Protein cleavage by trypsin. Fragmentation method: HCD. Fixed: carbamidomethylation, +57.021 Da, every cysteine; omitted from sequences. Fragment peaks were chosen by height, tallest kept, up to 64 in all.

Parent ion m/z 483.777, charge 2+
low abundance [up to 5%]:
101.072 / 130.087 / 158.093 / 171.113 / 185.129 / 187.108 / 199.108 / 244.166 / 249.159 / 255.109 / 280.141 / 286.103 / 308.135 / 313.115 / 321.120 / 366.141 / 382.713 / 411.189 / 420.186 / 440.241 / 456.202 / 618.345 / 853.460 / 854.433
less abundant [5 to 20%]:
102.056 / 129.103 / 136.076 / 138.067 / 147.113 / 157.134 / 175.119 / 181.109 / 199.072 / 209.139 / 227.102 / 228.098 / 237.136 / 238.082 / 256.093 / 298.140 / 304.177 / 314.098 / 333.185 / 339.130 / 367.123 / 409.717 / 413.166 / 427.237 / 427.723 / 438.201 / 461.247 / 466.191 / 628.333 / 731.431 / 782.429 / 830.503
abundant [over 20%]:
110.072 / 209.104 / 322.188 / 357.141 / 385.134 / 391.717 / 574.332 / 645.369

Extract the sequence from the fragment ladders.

The precursor is at m/z 483.777, its charge is 2+, and its neutral mass is 965.539 Da.

y ladder, read from the C-terminal end, beginning with water plus a proton (19.018):
y1 175.119: +156.101 = R
y3 333.185: +158.066 = a gap (could be A + S, or G + T, in either order)
y4 461.247: +128.062 = Q
y5 574.332: +113.085 = L/I
y6 645.369: +71.037 = A
y7 782.429: +137.060 = H
y8 853.460: +71.031 = A
Interval from the last y ion to the full peptide (MH+): 113.09 = L/I

Reading the b ions from the N-terminus, with a proton (1.007) as the start:
b2 185.129: +184.122 = a gap (could be A + L/I, in either order)
b3 322.188: +137.059 = H

The steps fix LAHALQ(158.066 Da)R, where a mass stands for residues that they leave open. L stands for leucine or isoleucine, which have the same mass.

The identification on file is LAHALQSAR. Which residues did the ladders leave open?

Gap 158.066 -> SA (158.069)
The whole peptide comes to 965.541 Da, against 965.539 measured.

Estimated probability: 0.99
Peak annotations: 101.072 Imm-Q, 110.072 Imm-H, 157.134 a2+, 158.093 y1-NH3+, 175.119 y1+, 181.109 int AH-CO, 185.129 b2+, 209.104 int AH, 280.141 int AHA, 304.177 b3-H2O+, 322.188 b3+, 333.185 y3+, 382.713 y7-H2O++, 391.717 y7++, 427.237 y8++, 461.247 y4+, 574.332 y5+, 645.369 y6+, 782.429 y7+, 853.460 y8+